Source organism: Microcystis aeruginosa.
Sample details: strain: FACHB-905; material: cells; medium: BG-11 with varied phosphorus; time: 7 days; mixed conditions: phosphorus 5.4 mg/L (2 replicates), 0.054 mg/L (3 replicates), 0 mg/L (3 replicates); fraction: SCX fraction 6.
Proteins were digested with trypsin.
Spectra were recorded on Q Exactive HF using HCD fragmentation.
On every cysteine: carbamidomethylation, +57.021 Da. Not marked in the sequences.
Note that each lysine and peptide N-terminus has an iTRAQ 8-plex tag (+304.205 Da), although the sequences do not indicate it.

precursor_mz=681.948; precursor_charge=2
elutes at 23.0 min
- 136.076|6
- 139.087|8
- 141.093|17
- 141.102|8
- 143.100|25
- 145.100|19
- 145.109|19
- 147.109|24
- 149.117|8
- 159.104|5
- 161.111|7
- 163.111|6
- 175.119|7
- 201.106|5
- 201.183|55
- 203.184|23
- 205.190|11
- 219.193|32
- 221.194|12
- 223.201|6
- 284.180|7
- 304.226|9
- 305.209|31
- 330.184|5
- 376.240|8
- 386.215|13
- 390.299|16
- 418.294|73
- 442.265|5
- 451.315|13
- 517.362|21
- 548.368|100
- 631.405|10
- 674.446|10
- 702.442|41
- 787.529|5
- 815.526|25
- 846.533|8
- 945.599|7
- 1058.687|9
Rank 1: IVGGAIPK
Match probability: 99%
Could also be: none
Theoretical neutral mass: 1361.8856 Da; Matched intensity: 50%; Cleavages seen: 6 of 7; Species: Microcystis aeruginosa; Observed mass: 1361.881 Da; Residues the ladder does not order: none
What each peak is:
ion	m/z
whole tag	305.209
a1	390.299
b1	418.294
y1	451.315
b2	517.362
y2	548.368
b4	631.405
a5	674.446
b5	702.442
a6	787.529
b6	815.526
y6	846.533
y7	945.599